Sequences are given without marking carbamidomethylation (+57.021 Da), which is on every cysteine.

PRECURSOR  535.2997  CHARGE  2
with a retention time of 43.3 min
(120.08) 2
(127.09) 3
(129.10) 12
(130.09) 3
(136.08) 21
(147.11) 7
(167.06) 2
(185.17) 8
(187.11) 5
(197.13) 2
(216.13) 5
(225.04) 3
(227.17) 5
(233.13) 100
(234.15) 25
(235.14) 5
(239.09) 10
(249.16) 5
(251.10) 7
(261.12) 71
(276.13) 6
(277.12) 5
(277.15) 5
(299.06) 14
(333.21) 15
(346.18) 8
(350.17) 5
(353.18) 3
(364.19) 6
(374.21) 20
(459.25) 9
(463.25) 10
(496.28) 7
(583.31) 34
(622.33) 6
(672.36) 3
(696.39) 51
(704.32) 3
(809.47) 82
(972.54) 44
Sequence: PYIISYVSK
Reliability: confident, 99%
Modified residues: none | Chemical formula: C52H80N10O14 | Error: -0.7 ppm | Intensity explained: 87% | Backbone bonds with an ion: 8 of 8 | Residues the ladder does not order: none
Interpreted peaks: 129.10 -> y1-H2O, 130.09 -> y1-NH3, 136.08 -> immonium Y, 147.11 -> y1, 187.11 -> int VS, 216.13 -> y2-H2O, 227.17 -> int II, 233.13 -> a2, 234.15 -> y2, 249.16 -> int YI-CO, 251.10 -> int SY, 261.12 -> b2, 277.15 -> int YI, 333.21 -> y3, 346.18 -> int ISY-H2O, 350.17 -> int SYV, 364.19 -> int ISY, 374.21 -> b3, 463.25 -> int ISYV, 496.28 -> y4, 583.31 -> y5, 696.39 -> y6, 809.47 -> y7, 972.54 -> y8

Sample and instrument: The biological material was derived from Homo sapiens. Fragmentation by HCD.